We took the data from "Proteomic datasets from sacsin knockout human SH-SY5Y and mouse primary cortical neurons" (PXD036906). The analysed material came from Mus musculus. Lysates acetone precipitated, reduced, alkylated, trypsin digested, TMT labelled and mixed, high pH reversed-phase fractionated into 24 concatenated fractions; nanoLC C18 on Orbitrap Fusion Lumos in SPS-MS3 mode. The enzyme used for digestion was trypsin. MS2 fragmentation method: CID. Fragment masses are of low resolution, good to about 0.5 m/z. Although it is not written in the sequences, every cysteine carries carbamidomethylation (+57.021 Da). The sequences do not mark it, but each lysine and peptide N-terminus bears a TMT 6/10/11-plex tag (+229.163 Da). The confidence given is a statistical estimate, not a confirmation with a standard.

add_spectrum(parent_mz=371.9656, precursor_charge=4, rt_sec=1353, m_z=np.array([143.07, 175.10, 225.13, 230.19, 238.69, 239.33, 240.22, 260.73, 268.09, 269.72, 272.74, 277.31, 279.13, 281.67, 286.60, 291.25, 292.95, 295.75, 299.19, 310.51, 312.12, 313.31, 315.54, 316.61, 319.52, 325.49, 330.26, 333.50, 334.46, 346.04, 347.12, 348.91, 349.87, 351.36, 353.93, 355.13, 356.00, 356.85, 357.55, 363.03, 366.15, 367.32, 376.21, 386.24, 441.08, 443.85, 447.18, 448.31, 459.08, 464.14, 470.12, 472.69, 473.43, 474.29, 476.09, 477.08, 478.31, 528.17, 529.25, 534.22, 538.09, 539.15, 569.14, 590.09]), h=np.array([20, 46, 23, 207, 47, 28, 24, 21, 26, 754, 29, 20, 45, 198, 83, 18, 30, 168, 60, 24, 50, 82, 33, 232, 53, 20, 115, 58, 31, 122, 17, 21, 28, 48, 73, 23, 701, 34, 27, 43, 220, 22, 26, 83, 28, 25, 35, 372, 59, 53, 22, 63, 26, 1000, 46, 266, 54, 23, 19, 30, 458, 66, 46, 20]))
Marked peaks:
* 175.10 = y1 +R
* 312.12 = y2 +H
* 538.09 = y4 +PE
* 269.72 = y4^2
* 448.31 = y5^2 +K
* 366.15 = y7^3 +SL
* 477.08 = b2 +CS
* 295.75 = b3^2 +L
* 474.29 = b4^2 +K
* 539.15 = y4 iso1
Match: CSLKPEHR
Estimated confidence: 99%
Other candidates: nothing close
Elemental formula: C58[13C]8H111N17[15N]2O17S; Theoretical neutral mass: 1483.8335 Da; Error: -0.1 ppm; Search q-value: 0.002; Taxon: Mus musculus; Order not shown by the fragments: P5-E6